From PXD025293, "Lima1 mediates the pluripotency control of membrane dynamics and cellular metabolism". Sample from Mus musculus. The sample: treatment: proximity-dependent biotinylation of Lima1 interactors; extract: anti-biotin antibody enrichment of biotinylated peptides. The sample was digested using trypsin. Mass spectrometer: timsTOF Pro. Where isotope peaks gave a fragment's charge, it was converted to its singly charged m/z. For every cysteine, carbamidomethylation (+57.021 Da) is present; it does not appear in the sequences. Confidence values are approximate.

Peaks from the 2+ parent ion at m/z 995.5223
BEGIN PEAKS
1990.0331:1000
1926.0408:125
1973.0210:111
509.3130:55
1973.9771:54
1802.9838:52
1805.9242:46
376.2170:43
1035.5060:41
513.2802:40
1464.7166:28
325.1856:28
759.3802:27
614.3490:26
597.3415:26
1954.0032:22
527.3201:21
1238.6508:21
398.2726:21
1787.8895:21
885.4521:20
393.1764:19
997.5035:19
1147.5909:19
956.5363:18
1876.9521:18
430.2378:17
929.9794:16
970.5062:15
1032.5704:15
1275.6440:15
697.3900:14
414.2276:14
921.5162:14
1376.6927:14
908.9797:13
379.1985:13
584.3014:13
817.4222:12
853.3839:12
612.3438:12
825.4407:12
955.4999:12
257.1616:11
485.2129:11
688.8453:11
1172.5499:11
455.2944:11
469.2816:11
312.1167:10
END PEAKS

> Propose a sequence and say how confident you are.
LAQTLSTQLFQM(ox)VHTQK (0.99)

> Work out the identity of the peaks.
parent at 1990.0331 | b5-H2O at 509.3130 | y15 at 1805.9242 | y3 at 376.2170 | y4 at 513.2802 | y6 at 759.3802 | b6 at 614.3490 | b5 at 527.3201 | y15-H2O at 1787.8895 | y9 at 1147.5909 | b9 at 956.5363 | y16 at 1876.9521 | y16-H2O++ at 929.9794 | y8-CH4SO at 970.5062 | y10 at 1275.6440 | b7-H2O at 697.3900 | b4 at 414.2276 | y11 at 1376.6927 | y5 at 612.3438 | b8-H2O at 825.4407 | y2-H2O at 257.1616 | y11++ at 688.8453

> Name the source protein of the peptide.
Arfaptin-1 (Arfip1, G5E8V9), residues 178 to 194 (shared; other genes: 1).

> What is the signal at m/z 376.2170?
The ion y3 accounts for m/z 376.2170: the last 3 residues (TQK), charge 1+.